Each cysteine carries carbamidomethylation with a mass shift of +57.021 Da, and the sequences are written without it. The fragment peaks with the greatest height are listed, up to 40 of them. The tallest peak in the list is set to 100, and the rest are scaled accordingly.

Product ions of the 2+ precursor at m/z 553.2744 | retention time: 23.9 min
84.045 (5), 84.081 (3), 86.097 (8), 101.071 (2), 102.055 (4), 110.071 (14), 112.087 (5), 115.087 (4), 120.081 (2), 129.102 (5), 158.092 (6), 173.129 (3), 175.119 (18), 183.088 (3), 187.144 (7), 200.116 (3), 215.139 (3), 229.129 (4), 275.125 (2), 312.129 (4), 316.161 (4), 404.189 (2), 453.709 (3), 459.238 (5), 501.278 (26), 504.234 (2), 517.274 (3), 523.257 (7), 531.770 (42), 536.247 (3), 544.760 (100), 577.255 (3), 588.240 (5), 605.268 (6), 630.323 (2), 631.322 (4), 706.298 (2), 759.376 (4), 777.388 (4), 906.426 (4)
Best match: [Carbamyl]-REFEPASAR
Certainty: very high, 99%
PTMs: carbamylation on the N-terminus
Calculated monoisotopic mass: 1104.5312 Da
Mass error: +2.7 ppm
Intensity explained: 61%
Bond coverage: 5 of 8
Source protein: Ubiquitin carboxyl-terminal hydrolase 39 (USP39, Q53GS9)
Residues: 52-60
Interpreted peaks: imm E-H2O 84.045 | imm E 102.055 | imm R-NH3 112.087 | imm F 120.081 | y1-NH3 158.092 | y1 175.119 | b1 200.116 | y2-NH3 229.129 | b2-NH3 312.129 | y3-NH3 316.161 | y5 501.278 | p-NH3++ 544.760 | b4-NH3 588.240 | b4 605.268 | y6 630.323 | y7-H2O 759.376 | y7 777.388 | y8 906.426

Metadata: The material is from Homo sapiens. Proteolysis was carried out with trypsin. MS2 fragmentation method: HCD.